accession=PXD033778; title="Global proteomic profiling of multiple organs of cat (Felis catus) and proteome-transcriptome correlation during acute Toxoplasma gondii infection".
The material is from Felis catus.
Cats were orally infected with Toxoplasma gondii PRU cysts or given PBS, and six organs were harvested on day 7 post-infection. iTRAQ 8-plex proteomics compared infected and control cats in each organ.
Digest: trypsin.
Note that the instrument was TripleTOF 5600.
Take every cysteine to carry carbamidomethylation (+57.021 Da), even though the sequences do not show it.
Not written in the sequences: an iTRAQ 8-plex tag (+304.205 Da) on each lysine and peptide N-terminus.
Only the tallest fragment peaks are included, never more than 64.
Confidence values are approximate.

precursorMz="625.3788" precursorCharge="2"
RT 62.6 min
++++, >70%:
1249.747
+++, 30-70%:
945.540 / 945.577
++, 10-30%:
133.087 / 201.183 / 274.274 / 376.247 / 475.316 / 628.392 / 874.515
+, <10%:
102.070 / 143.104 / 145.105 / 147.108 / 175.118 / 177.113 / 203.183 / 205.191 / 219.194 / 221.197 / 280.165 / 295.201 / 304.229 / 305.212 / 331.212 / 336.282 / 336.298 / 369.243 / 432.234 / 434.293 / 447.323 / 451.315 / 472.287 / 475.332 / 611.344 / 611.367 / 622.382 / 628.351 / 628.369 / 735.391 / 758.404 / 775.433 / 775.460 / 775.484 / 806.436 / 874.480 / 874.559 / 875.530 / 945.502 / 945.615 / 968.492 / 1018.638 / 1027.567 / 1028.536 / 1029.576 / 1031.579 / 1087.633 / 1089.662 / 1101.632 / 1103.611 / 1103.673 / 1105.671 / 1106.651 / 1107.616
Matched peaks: nothing assigned
Peptide: unassigned
Observed mass: 1248.743 Da